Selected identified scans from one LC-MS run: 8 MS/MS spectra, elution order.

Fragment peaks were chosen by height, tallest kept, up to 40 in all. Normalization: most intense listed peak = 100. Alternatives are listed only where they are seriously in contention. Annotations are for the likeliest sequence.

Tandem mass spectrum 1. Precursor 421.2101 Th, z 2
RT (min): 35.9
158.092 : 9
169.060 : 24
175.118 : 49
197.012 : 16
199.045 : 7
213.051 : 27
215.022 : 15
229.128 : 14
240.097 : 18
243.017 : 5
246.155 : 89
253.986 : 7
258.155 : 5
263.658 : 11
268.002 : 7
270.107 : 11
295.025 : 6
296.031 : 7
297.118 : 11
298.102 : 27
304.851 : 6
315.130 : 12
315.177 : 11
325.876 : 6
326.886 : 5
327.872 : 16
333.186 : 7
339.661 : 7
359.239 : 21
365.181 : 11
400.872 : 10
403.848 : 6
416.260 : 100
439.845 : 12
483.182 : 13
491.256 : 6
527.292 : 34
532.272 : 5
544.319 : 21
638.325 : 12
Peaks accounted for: 175.12 (y1), 246.16 (y2), 359.24 (y3), 416.26 (y4), 544.32 (y5), 169.06 (b2), 298.10 (b3), 483.18 (b5), 158.09 (y1-NH3), 229.13 (y2-NH3), 527.29 (y5-NH3), 270.11 (a3), 297.12 (int GEQ-H2O), 315.13 (int GEQ)
Proposed peptide: [Gln->pyro-Glu]-QGEQGLAR (0.99)
Modified residues: cyclisation to pyroglutamate on the N-terminus
Chemical formula: C34H56N12O13
Explained intensity: 64%
Order not fixed by the main ion series: Q1-G2

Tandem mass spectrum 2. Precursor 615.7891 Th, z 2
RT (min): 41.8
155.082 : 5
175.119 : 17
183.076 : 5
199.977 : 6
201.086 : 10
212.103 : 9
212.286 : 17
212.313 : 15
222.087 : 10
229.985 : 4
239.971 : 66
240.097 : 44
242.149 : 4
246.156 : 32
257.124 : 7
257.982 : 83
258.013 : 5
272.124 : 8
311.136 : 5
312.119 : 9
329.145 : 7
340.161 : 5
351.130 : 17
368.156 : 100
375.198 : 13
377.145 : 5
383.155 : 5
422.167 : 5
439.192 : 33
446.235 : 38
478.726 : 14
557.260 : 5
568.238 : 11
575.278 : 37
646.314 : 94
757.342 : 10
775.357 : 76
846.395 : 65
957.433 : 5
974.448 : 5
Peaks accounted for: 175.12 (y1), 246.16 (y2), 375.20 (y3), 446.24 (y4), 575.28 (y5), 646.31 (y6), 775.36 (y7), 846.40 (y8), 974.45 (y9), 257.12 (b2), 757.34 (y7-H2O), 957.43 (y9-NH3), 478.73 (y9-H2O^2), 240.10 (b2-NH3), 368.16 (b3-NH3), 439.19 (b4-NH3), 568.24 (b5-NH3), 183.08 (int AE-H2O), 201.09 (int AE), 272.12 (int AEA), 311.14 (int QAE-H2O), 329.15 (int QAE)
Proposed peptide: QQQAEAEAEAR (0.99)
Modified residues: none
Chemical formula: C48H79N17O21
Explained intensity: 70%
Order not fixed by the main ion series: none

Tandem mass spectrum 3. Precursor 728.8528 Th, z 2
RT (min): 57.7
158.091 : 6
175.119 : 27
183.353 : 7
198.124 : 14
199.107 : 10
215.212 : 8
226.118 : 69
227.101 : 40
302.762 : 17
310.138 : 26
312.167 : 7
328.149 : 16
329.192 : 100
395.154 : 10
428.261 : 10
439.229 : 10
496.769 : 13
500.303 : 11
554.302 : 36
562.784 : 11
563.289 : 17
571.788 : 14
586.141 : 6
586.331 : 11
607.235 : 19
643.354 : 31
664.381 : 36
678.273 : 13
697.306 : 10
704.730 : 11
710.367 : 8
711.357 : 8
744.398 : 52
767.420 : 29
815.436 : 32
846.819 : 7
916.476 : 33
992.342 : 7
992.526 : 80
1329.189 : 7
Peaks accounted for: 175.12 (y1), 329.19 (y3), 428.26 (y4), 586.33 (y6), 643.35 (y7), 744.40 (y8), 815.44 (y9), 916.48 (y10), 571.79 (y12^2), 312.17 (y3-NH3), 562.78 (y12-H2O^2), 395.15 (b4-NH3), 158.09 (a2), 199.11 (int EP-CO), 227.10 (int EP), 310.14 (int PET-H2O), 328.15 (int PET)
Proposed peptide: QGEPETATGGTVPGR (0.99)
Modified residues: none
Chemical formula: C59H97N19O24
Explained intensity: 50%
Order not fixed by the main ion series: Q1-E3, P4-E5, G10-T11, P13-G14

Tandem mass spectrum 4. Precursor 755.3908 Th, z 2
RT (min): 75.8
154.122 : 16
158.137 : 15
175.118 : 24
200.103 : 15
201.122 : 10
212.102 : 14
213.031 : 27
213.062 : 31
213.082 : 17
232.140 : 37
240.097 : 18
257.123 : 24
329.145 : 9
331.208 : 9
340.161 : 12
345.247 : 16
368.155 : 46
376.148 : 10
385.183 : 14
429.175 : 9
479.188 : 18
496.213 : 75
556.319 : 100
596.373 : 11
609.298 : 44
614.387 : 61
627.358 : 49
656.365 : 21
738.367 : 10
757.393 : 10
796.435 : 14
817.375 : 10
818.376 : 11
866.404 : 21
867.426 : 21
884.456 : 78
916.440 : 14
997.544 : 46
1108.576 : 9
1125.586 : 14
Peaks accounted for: 175.12 (y1), 232.14 (y2), 331.21 (y3), 556.32 (y5), 627.36 (y6), 884.46 (y8), 997.54 (y9), 1125.59 (y10), 257.12 (b3), 385.18 (b4), 867.43 (y8-NH3), 1108.58 (y10-NH3), 240.10 (b3-NH3), 368.16 (b4-NH3), 496.21 (b5-NH3), 609.30 (b6-NH3), 866.40 (b8-NH3), 200.10 (int AQ), 329.15 (int QEA)
Proposed peptide: QGAQQLQEAPQVGR (0.99)
Modified residues: none
Chemical formula: C62H104N22O22
Explained intensity: 65%
Order not fixed by the main ion series: Q1-A3, Q7-E8, P10-Q11

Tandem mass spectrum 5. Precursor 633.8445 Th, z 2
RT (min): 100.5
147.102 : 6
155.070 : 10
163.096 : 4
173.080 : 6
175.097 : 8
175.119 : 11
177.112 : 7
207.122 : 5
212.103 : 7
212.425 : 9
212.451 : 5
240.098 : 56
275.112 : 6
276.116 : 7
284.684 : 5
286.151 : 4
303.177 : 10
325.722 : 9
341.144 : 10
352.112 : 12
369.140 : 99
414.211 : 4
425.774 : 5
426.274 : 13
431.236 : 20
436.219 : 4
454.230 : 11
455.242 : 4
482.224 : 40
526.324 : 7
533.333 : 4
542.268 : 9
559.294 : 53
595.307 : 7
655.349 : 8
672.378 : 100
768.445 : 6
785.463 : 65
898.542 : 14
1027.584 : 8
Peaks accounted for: 175.12 (y1), 303.18 (y2), 431.24 (y3), 559.29 (y4), 672.38 (y5), 785.46 (y6), 898.54 (y7), 1027.58 (y8), 240.10 (b2), 369.14 (b3), 482.22 (b4), 595.31 (b5), 286.15 (y2-NH3), 414.21 (y3-NH3), 542.27 (y4-NH3), 655.35 (y5-NH3), 352.11 (b3-NH3), 212.10 (a2), 341.14 (a3), 454.23 (a4)
Proposed peptide: [Gln->pyro-Glu]-QQELLLQQQR (0.99)
Modified residues: cyclisation to pyroglutamate on the N-terminus
Chemical formula: C54H91N17O18
Explained intensity: 81%
Order not fixed by the main ion series: Q1-Q2

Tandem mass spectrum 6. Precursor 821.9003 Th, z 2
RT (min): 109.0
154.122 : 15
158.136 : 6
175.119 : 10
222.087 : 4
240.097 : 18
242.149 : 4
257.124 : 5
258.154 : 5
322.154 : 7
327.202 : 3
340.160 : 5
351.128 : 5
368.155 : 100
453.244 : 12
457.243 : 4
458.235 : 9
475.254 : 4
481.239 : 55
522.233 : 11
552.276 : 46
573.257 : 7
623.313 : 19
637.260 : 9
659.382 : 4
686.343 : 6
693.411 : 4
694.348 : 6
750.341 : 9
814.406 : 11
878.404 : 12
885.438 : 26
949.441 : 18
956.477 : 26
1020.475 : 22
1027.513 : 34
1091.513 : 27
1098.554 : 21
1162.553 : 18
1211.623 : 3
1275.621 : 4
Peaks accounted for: 175.12 (y1), 322.15 (y2), 522.23 (y4), 637.26 (y5), 750.34 (y6), 878.40 (y7), 949.44 (y8), 1020.48 (y9), 1091.51 (y10), 1162.55 (y11), 240.10 (b2), 368.16 (b3), 481.24 (b4), 552.28 (b5), 623.31 (b6), 694.35 (b7), 258.15 (y2-CH4SO), 458.24 (y4-CH4SO), 573.26 (y5-CH4SO), 686.34 (y6-CH4SO), 814.41 (y7-CH4SO), 885.44 (y8-CH4SO), 956.48 (y9-CH4SO), 1027.51 (y10-CH4SO), 1098.55 (y11-CH4SO), 222.09 (b2-H2O), 351.13 (b3-NH3), 340.16 (a3), 453.24 (a4), 242.15 (int QL), 257.12 (int QQ), 327.20 (int LAAA)
Proposed peptide: [Gln->pyro-Glu]-QQQLAAAAQLDAEM[Oxidation]R (0.99)
Modified residues: cyclisation to pyroglutamate on the N-terminus and oxidation on M14
Chemical formula: C67H111N21O25S
Explained intensity: 93%
Order not fixed by the main ion series: Q1-Q2, A12-E13

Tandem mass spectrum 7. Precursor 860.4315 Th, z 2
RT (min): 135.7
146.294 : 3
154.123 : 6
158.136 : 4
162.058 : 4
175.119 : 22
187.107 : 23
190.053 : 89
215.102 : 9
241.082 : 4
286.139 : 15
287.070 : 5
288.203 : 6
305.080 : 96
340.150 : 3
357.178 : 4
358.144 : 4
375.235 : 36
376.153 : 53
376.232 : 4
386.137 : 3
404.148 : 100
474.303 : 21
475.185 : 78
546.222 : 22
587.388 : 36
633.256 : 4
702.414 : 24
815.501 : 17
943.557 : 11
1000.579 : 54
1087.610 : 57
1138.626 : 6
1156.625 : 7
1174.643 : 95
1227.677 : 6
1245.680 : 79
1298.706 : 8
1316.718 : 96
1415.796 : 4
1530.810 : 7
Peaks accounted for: 175.12 (y1), 288.20 (y2), 375.24 (y3), 474.30 (y4), 587.39 (y5), 702.41 (y6), 815.50 (y7), 943.56 (y8), 1000.58 (y9), 1087.61 (y10), 1174.64 (y11), 1245.68 (y12), 1316.72 (y13), 1415.80 (y14), 1530.81 (y15), 190.05 (b1), 305.08 (b2), 404.15 (b3), 475.19 (b4), 546.22 (b5), 633.26 (b6), 1156.63 (y11-H2O), 1227.68 (y12-H2O), 1298.71 (y13-H2O), 241.08 (b2-CH4SO), 287.07 (b2-H2O), 340.15 (b3-CH4SO), 386.14 (b3-H2O), 162.06 (a1), 376.15 (a3), 187.11 (int VS), 215.10 (int DV), 286.14 (int DVA), 357.18 (int QID)
Proposed peptide: [Acetyl]-M[Oxidation]DVAASSGQIDIVSLR (0.99)
Modified residues: acetylation on the N-terminus and oxidation on M1
Chemical formula: C71H122N20O27S
Explained intensity: 98%
Order not fixed by the main ion series: none

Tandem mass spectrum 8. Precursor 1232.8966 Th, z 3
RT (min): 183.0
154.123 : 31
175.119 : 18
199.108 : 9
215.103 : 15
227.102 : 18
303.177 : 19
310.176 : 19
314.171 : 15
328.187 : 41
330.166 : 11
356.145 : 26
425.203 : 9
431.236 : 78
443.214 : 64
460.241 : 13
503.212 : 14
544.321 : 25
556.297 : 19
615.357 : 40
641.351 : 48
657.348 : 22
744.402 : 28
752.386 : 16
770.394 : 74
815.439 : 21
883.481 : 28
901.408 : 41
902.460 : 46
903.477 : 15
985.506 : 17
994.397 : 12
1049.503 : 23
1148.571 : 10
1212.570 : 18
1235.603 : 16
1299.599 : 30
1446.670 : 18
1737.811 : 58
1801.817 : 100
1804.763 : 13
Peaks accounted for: 175.12 (y1), 303.18 (y2), 431.24 (y3), 544.32 (y4), 615.36 (y5), 744.40 (y6), 815.44 (y7), 1049.50 (y9), 1212.57 (y10), 1299.60 (y11), 1446.67 (y12), 1801.82 (y15), 901.41 (y15^2), 902.46 (b8), 985.51 (y9-CH4SO), 1148.57 (y10-CH4SO), 1235.60 (y11-CH4SO), 1737.81 (y15-CH4SO), 199.11 (int PE-CO), 227.10 (int PE), 314.17 (int EAI), 330.17 (int TID), 356.15 (int PEE), 503.21 (int PEEF)
Proposed peptide: MATIDKEIFDDSTEDALPEEFSYM[Oxidation]SAEAIQQR (0.90)
Modified residues: oxidation on M24
Chemical formula: C158H242N38O60S2
Explained intensity: 61%
Order not fixed by the main ion series: M1-I8, F9-L17, P18-E20, M24-S25

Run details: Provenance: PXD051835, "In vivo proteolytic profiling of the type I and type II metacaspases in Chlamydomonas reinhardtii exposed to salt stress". The sample was prepared from Chlamydomonas reinhardtii. The sample: material: cells; extract: N-terminal peptides enriched by strong cation exchange; mix: wild type (light label) and metacaspase mutant (heavy label). The protease here was trypsin. MS instrument: Q Exactive HF | fragmentation: HCD.